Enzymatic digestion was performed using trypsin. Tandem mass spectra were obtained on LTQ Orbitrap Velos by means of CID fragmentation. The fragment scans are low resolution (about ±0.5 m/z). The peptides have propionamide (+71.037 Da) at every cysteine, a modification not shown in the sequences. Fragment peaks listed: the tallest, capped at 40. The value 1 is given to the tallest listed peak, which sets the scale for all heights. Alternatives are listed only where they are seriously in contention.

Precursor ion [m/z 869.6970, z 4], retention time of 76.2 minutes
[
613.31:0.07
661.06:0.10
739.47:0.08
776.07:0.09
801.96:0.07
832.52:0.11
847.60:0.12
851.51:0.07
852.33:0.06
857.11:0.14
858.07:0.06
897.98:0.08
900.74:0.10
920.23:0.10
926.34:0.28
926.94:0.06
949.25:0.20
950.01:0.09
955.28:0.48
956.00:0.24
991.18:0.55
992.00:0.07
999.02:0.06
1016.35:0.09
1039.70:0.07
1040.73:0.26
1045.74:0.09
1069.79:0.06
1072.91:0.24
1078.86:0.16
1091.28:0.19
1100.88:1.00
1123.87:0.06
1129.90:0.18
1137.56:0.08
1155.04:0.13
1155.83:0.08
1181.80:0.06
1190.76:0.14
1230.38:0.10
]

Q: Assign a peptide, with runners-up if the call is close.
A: IEVASLSPWLAQTVADMLTEGFQEKPKETVSA [near certain]

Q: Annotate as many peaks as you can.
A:
  613.31 b6+
  661.06 y12++ or y18+++
  776.07 y14++
  832.52 y15++ or b16-H2O++
  926.34 y25+++
  955.28 y17++ or y26+++
  991.18 y18++
  1040.73 y19++
  1045.74 y29+++
  1069.79 b20-H2O++
  1078.86 b20++ or y30+++
  1091.28 y20++
  1100.88 b30+++
  1129.90 b31+++
  1155.04 y21++
  1181.80 y22-H2O++
  1190.76 y22++

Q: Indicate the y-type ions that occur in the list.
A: y14, y18, y19, y20, y21, y22, y25 and y29.

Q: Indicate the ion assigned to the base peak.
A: The peak at m/z 1100.88 is the ion b30+++, which here means the first 30 residues (IEVASLSPWLAQTVADMLTEGFQEKPKETV), charge 3+.